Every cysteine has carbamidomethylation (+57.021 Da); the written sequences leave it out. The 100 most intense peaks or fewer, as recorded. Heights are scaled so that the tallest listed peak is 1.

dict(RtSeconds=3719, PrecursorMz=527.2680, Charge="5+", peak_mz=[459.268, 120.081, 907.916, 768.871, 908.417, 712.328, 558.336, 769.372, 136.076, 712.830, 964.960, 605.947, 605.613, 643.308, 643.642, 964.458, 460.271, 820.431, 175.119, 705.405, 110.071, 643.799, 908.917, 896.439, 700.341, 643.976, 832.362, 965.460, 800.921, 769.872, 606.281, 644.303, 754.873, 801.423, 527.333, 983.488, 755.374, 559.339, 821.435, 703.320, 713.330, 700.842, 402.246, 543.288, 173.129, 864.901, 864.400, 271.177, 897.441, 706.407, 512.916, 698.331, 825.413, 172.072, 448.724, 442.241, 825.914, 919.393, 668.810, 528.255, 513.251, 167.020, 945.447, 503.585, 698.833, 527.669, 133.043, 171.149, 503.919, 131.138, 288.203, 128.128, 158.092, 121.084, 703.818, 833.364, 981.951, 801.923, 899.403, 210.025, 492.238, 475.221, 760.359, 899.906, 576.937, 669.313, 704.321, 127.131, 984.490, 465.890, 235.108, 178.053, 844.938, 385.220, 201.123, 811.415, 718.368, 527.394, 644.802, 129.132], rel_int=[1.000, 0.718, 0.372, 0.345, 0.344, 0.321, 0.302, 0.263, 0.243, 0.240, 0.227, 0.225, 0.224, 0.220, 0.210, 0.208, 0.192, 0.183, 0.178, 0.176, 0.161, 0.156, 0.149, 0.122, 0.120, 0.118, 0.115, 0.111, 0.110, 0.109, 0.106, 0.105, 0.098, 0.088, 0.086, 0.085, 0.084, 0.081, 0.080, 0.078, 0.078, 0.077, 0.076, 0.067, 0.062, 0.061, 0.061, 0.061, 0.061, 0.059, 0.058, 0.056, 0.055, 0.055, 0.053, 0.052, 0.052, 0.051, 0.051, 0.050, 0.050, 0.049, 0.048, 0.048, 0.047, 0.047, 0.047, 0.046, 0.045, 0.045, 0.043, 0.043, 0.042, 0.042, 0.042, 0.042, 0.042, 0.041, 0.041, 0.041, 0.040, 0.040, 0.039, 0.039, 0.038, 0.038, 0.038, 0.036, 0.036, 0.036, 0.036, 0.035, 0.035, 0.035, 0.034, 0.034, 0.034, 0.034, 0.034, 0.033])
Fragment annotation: 110.071 H immonium, 120.081 F immonium, 121.084 F immonium 13C, 133.043 C(cam) immonium, 136.076 Y immonium, 158.092 y1-NH3, 172.072 internal-GN, 173.129 a2, 175.119 y1, 201.123 b2, 271.177 y2-NH3, 288.203 y2, 385.220 y3-NH3, 402.246 y3, 442.241 y4-NH3, 459.268 y4, 460.271 y4 13C, 512.916 b13 3+, 513.251 b13 3+ 13C, 558.336 y5, 559.339 y5 13C, 643.308 b16 3+, 643.642 b16 3+ 13C, 643.976 b16 3+ 13C2, 700.341 b12 2+, 700.842 b12 2+ 13C, 705.405 y6, 706.407 y6 13C, 760.359 b13-NH3 2+, 768.871 b13 2+, 769.372 b13 2+ 13C, 769.872 b13 2+ 13C2, 800.921 y13 2+, 801.423 y13 2+ 13C, 801.923 y13 2+ 13C2, 820.431 y7, 821.435 y7 13C, 825.413 b14 2+, 825.914 b14 2+ 13C, 945.447 b8, 964.458 b16 2+, 964.960 b16 2+ 13C, 965.460 b16 2+ 13C2, 983.488 y8, 984.490 y8 13C
Proposed peptides:
1. ISGRIECESPNRHLYDFVGNIR (0.99)
Modifications: only the fixed ones
Molecular formula: C113H178N36O35S
Share of listed intensity explained: 59%
Bonds covered: 13 of 21
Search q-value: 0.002
From protein: Phospholipid-transporting ATPase IA (Atp8a1, P70704)
Protein positions: 215-236
Precursor neutral mass: 2631.304 Da
Residues the ladder does not order: I1-S2, G3-E8, P10-R12

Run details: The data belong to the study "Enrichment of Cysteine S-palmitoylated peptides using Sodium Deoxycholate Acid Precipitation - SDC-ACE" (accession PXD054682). The study covers Acyrthosiphon pisum and Mus musculus. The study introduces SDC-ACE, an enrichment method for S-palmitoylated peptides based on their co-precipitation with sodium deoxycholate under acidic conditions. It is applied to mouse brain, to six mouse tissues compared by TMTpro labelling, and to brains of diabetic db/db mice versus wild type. Sample details: material: tissue membrane protein fraction (pooled TMT mix of six tissues); tmt channels: kidney, heart, brain, liver, brown adipose tissue, white adipose tissue (2 replicates each), tissue mixture; extract: SDC-ACE enriched de-palmitoylated peptides; method: TMTpro labelling, high pH RP fractionation, Orbitrap Exploris 480, HCD; fraction: high pH fraction 01. The protease used was trypsin. Frag. method: HCD.